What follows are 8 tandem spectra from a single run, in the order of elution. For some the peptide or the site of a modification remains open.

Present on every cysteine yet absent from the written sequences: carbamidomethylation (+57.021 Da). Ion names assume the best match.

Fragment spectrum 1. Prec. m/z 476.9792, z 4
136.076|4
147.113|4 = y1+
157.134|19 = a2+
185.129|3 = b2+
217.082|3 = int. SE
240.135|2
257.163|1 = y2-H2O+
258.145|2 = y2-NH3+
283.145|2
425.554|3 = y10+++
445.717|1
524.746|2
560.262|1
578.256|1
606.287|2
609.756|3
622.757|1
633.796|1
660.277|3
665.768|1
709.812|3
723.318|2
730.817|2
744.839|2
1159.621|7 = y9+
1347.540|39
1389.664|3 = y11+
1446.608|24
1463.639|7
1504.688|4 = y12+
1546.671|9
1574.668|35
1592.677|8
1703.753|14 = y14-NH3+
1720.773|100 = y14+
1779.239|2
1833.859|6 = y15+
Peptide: AISEDDDRRSQEEVQK (0.90)
Modified residues: none
Calculated mass: 1903.8872 Da

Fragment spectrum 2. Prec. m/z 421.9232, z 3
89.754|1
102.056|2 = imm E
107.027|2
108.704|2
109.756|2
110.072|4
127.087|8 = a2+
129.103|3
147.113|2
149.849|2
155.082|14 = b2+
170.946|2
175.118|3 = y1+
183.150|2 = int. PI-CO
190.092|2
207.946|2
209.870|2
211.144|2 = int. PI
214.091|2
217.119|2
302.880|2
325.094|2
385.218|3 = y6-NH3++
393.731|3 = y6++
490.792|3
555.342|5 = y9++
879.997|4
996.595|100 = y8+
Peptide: GPIPLPTRKER (0.90)
Modified residues: none
Calculated mass: 1262.7459 Da

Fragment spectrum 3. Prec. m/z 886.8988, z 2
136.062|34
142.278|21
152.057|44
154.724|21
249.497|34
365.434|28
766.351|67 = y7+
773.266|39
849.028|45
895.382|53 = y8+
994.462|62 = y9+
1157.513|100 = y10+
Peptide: GVVECAYVEGDGQYAR (0.90)
Modified residues: only the fixed ones
Calculated mass: 1771.7835 Da

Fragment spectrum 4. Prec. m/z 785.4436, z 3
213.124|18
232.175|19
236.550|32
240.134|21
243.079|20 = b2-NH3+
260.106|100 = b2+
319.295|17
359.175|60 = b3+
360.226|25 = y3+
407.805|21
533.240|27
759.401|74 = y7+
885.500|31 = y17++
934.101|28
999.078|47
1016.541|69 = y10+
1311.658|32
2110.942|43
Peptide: MQVILLDKVANLGSLGDQVNVK (0.90)
Modified residues: none
Calculated mass: 2353.3039 Da

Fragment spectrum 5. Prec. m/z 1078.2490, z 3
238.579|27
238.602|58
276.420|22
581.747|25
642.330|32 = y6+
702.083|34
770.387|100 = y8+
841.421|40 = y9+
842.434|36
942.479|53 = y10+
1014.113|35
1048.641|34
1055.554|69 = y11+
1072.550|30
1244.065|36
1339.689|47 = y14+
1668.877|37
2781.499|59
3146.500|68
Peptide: ALIERTGVDANAIDEVILGQVLTAGAGQNPAR (0.60)

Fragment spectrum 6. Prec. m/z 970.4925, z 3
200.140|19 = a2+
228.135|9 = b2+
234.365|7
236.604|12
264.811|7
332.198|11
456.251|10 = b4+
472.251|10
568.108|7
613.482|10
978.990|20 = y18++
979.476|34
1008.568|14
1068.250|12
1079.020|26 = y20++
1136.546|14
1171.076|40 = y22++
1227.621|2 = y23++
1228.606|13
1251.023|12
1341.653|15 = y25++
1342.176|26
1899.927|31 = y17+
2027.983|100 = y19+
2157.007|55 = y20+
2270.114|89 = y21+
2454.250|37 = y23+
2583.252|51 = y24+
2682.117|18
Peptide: NIVELAIEAGCNCVASTYGVLASVSRR (0.90)
Modified residues: only the fixed ones
Calculated mass: 2908.4535 Da

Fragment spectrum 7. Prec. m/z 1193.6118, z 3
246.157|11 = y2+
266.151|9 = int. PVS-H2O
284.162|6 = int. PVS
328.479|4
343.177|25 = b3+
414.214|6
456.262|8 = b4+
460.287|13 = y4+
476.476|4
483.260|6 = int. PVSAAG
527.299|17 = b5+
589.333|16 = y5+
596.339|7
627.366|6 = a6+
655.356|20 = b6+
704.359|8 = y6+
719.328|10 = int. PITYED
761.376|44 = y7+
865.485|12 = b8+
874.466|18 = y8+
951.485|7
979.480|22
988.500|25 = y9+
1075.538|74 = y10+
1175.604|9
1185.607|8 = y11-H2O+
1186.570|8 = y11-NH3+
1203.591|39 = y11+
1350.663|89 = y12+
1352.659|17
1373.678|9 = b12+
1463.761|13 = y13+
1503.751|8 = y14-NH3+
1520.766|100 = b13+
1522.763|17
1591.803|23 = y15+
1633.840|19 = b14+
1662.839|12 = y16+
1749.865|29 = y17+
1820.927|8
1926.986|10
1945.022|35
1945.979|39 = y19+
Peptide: GWVIAQPITYEDFLPVSAAGIFQSNLGDETLAR (0.99)
Modified residues: none
Calculated mass: 3577.8093 Da

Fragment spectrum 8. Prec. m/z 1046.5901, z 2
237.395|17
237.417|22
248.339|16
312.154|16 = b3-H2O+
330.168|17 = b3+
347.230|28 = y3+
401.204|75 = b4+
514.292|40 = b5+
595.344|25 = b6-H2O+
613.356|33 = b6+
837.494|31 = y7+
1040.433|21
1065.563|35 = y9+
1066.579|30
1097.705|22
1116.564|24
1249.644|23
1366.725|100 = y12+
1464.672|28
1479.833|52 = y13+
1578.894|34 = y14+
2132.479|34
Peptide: DTIALVISTLNNPFFVSLK (0.90)
Modified residues: none
Calculated mass: 2091.1616 Da

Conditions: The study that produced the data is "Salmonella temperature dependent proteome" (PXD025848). The material is from Salmonella enterica subsp. enterica serovar Typhimurium str. 14028S. Sample details: strain: 14028s (NCTC 12023); genotype: wild type; material: whole cell lysate; treatment: growth temperature 20 °C; medium: LB medium. The digestion used trypsin. The spectra were recorded on Q Exactive.